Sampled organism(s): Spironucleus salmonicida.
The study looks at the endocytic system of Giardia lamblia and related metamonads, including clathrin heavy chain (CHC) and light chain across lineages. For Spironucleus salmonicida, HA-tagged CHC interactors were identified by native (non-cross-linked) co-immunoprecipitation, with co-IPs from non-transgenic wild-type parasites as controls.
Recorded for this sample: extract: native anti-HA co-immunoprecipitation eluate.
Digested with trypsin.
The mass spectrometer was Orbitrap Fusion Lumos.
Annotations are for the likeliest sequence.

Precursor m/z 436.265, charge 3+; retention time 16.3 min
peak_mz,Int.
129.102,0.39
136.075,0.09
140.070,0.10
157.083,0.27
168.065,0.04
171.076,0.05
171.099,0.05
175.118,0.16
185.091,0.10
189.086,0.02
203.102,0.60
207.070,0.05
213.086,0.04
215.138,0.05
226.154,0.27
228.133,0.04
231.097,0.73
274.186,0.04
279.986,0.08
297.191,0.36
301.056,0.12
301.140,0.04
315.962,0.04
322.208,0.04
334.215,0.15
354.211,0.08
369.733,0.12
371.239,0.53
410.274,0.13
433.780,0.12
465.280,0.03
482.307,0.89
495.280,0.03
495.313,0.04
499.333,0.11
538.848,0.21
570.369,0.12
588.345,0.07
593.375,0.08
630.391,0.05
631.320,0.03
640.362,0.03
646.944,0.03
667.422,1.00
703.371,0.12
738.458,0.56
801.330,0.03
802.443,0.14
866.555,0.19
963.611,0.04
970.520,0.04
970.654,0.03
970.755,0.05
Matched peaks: y1 at 175.118 | y2 at 274.186 | y3 at 371.239 | y4 at 499.333 | y5 at 570.369 | y6 at 667.422 | y6(2+) at 334.215 | y7 at 738.458 | y7(2+) at 369.733 | y8 at 866.555 | y8(2+) at 433.780 | y9 at 963.611 | y9(2+) at 482.307 | y10(2+) at 538.848 | b2 at 231.097 | b6 at 640.362 | y3-NH3 at 354.211 | b2-H2O at 213.086 | a2 at 203.102 | int PK at 226.154 | int PKA at 297.191 | int LPKA at 410.274 | int PKAPA at 465.280 | int PKAPAK at 593.375
Best hit: TELPKAPAKPVR
P(correct): 0.99
Also possible: -
Elemental formula: C59H103N17O16
Calculated mass: 1305.7769 Da
Cleavages seen: 10 of 11
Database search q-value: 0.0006
Protein match: Hsp88-like protein (SS50377_12298, V6LTM7)
Organism: Spironucleus salmonicida
Precursor neutral mass: 1305.773 Da
Stretches of unproven order: T1-E2